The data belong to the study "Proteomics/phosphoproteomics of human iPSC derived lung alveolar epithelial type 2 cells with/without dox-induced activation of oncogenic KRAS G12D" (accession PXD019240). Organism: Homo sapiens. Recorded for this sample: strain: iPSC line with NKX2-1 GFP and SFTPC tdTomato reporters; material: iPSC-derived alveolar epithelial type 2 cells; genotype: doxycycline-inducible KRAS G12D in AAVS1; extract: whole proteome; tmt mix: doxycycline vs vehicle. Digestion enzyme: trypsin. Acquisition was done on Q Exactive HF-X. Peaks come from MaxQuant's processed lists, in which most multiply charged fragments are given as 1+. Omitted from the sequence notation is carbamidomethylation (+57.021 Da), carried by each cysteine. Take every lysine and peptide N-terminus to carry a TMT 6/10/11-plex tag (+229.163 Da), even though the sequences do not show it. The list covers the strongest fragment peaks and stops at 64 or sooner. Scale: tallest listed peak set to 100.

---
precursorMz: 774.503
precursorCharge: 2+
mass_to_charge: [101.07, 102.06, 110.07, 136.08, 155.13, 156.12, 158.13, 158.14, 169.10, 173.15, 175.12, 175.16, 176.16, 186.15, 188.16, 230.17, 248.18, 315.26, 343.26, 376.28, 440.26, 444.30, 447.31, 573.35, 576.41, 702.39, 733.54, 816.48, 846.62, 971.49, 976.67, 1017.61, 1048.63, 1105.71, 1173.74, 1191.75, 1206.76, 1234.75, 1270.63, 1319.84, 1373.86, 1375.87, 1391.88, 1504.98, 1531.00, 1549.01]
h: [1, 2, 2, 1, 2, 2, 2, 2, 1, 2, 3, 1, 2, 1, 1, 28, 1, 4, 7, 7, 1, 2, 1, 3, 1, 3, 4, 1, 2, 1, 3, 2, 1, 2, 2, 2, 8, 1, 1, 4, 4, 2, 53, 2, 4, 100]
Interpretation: LTEELKK
Posterior probability: 90%
PTMs: only the fixed ones
Molecular formula: C62[13C]12H129N12[15N]3O19
Calculated mass: 1546.9903 Da
Matched intensity: 22%
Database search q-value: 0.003
Residues the ladder does not order: none
Fragment matches: 102.06 -> imm. E, 230.17 -> intact tag, 315.26 -> a1, 343.26 -> b1, 376.28 -> y1, 444.30 -> b2, 573.35 -> b3, 702.39 -> b4, 733.54 -> y2, 846.62 -> y3